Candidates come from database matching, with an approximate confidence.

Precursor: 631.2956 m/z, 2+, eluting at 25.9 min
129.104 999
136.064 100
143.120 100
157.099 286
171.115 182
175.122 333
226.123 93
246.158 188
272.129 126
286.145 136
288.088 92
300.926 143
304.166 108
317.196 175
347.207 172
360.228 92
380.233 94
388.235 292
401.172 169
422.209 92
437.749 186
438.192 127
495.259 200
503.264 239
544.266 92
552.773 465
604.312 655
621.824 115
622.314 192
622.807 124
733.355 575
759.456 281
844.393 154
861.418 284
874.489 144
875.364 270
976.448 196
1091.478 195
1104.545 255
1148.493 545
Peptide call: IGDDQETDAAAR - 99%
Formula: C49H80N16O23
Calculated mass: 1260.5582 Da
Matched intensity: 50%
Source protein: DNA 3'-5' helicase (C122C_0276, A0A9Q3SV67)
Residues: 427-438
Taxon: Leuconostoc gasicomitatum
Precursor neutral mass: 1260.577 Da
Residues the ladder does not order: none
Fragment matches: 143.120 -> a2; 171.115 -> b2; 175.122 -> y1; 246.158 -> y2; 286.145 -> b3; 288.088 -> int(GDD); 317.196 -> y3; 388.235 -> y4; 401.172 -> b4; 422.209 -> y8-H2O 2+; 503.264 -> y5; 604.312 -> y6; 733.355 -> y7; 844.393 -> y8-NH3; 861.418 -> y8; 976.448 -> y9; 1091.478 -> y10; 1148.493 -> y11
Probably co-isolated: GVDDDKGNLTAR [z=2] - 157.099 -> b2; 272.129 -> b3; 347.207 -> y3; 759.456 -> y7; 874.489 -> y8; 1104.545 -> y10

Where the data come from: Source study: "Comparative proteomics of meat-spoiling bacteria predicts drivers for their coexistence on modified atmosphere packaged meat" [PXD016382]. Conditions of this sample: material: bacterial cells; medium: meat simulation medium; time: exponential growth phase. Proteins were proteolysed with trypsin. MS instrument: Q Exactive HF-X | fragmentation: HCD.